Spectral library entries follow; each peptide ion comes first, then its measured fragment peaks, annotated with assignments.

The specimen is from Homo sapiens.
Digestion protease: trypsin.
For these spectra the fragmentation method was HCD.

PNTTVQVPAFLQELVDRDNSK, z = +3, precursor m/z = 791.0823
-----
(101.0715 : 13) (immonium Q)
(120.0811 : 57) (immonium F)
(129.1028 : 14) (y1-H2O)
(130.0866 : 12) (y1-NH3)
(136.0762 : 17)
(143.1182 : 9)
(147.1131 : 20) (y1)
(167.0814 : 12)
(169.0971 : 15) (PA internal)
(171.1131 : 13)
(173.1290 : 9) (TV-CO internal)
(175.1192 : 9)
(183.1131 : 9) (TV-H2O internal)
(184.1082 : 11) (a2)
(185.0924 : 9)
(187.1076 : 11)
(200.1399 : 16) (VQ-CO internal)
(201.1233 : 14) (TV internal)
(212.1031 : 67) (b2)
(215.1393 : 8)
(216.0987 : 10) (NT internal)
(228.1348 : 26) (VQ internal)
(295.1411 : 9) (b3-H2O)
(300.1555 : 10)
(313.1509 : 38) (b3)
(316.1664 : 12) (PAF internal)
(329.1816 : 15) (TVQ internal)
(363.1892 : 11)
(378.1771 : 9)
(396.1877 : 21) (b4-H2O)
(414.1982 : 14) (b4)
(476.2707 : 8)
(495.2556 : 15) (b5-H2O)
(513.2646 : 12) (b5)
(619.3137 : 15) (y5)
(641.3259 : 12) (b6)
(686.3480 : 9) (PAFLQE internal)
(722.3770 : 9) (b7-H2O)
(734.3580 : 11)
(740.3945 : 14) (b7)
(785.0810 : 14) (precursor-H2O+++)
(796.4941 : 8)
(807.9115 : 8) (y14-NH3++)
(816.4240 : 100) (y14++)
(833.4132 : 15) (y7)
(851.4785 : 10)
(865.9571 : 32) (y15++)
(921.4752 : 28) (y16-NH3++)
(922.4900 : 15)
(929.9852 : 28) (y16++)
(946.5057 : 13)
(947.4897 : 9)
(979.5229 : 26) (y17++)
(1009.5562 : 13)
(1030.0513 : 20) (y18++)
(1037.5480 : 17) (b10-H2O)
(1068.5649 : 10)
(1075.5391 : 15) (y9)
(1080.5713 : 21) (y19++)
(1137.5902 : 11) (y20++)
(1203.5947 : 14) (y10)
(1204.5829 : 9)
(1316.6573 : 9)
(1631.8391 : 35) (y14)
-----
How sure: 99%